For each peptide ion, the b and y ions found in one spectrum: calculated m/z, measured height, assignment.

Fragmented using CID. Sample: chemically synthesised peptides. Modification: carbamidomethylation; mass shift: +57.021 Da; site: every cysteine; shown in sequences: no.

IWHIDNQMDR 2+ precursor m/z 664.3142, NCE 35
290.146 2 y2
300.171 4 b2
421.186 2 y3
437.230 23 b3
446.203 1 y7²⁺
514.733 100 y8²⁺
549.245 3 y4
550.314 8 b4
607.772 15 y9²⁺
778.315 27 y6
779.383 7 b6
891.399 32 y7
907.442 2 b7
1028.458 18 y8
1153.510 4 b9

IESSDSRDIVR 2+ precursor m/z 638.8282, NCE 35
243.134 4 b2
274.187 1 y2
329.703 2 y5²⁺
330.166 1 b3
373.219 65 y6²⁺
387.271 42 y3
388.183 6 b7²⁺
430.733 5 y7²⁺
445.696 1 b8²⁺
474.249 3 y8²⁺
502.298 9 y4
517.765 100 y9²⁺
532.225 4 b5
551.772 3 b10²⁺
582.286 7 y10²⁺
619.257 2 b6
658.399 3 y5
745.432 8 y6
775.358 5 b7
860.458 6 y7
890.385 50 b8
1003.469 5 b9
1034.522 2 y9
1102.537 19 b10

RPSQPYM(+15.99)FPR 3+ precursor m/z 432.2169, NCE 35
136.589 1 y2²⁺
175.119 2 y1
235.130 5 b4²⁺
254.161 27 b2
272.172 6 y2
283.641 24 y4²⁺
341.193 3 b3
365.173 34 y5²⁺
413.699 100 y6²⁺
419.240 28 y3
438.705 9 b7²⁺
469.252 58 b4
477.729 1 y7²⁺
512.239 4 b8²⁺
521.245 17 y8²⁺
566.276 60 y4
729.339 6 y5
826.392 18 y6

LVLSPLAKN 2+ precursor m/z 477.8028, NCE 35
213.160 46 b2
261.156 6 y2
271.668 3 y5²⁺
326.244 15 b3
332.193 3 y3
371.727 18 y7²⁺
411.776 4 b8²⁺
413.276 14 b4
421.261 4 y8²⁺
510.329 2 b5
542.330 28 y5
623.413 2 b6
629.362 39 y6
694.450 8 b7
742.446 100 y7
822.545 15 b8
841.514 1 y8

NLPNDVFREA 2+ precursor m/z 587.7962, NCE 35
228.134 13 b2
375.199 5 y3
474.233 100 y8²⁺
478.751 2 b8²⁺
522.267 13 y4
530.775 3 y9²⁺
543.272 23 b9²⁺
554.257 3 b5
621.336 3 y5
653.325 4 b6
736.362 2 y6
800.394 3 b7
947.458 60 y8
956.495 3 b8

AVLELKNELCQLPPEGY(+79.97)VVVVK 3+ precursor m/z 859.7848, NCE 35
413.239 1 b4
526.324 2 b5
535.270 3 y9²⁺
543.386 1 y5
583.797 100 y10²⁺
585.813 2 b10²⁺
640.339 2 y11²⁺
649.842 6 b11²⁺
654.419 2 b6
706.384 18 b12²⁺
754.911 1 b13²⁺
784.383 2 y13²⁺
786.416 1 y6
803.437 1 b14²⁺
840.925 2 y14²⁺
843.438 3 y7
962.468 2 y16²⁺
1010.588 3 b9
1026.515 2 y17²⁺
1069.533 3 y9
1117.052 1 b19²⁺
1166.586 24 y10
1170.619 1 b10
1216.121 2 b21²⁺
1298.677 1 b11
1411.761 20 b12

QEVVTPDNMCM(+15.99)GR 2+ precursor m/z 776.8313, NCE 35
258.108 4 b2
357.177 11 b3
456.245 10 b4
498.688 10 y8²⁺
539.206 9 y4
549.212 22 y9²⁺
557.293 14 b5
598.746 4 y10²⁺
648.281 4 y11²⁺
654.346 2 b6
670.247 5 y5
712.802 11 y12²⁺
769.373 3 b7
784.290 4 y6
899.317 2 y7
996.370 100 y8
1097.417 51 y9
1196.486 18 y10
1295.554 6 y11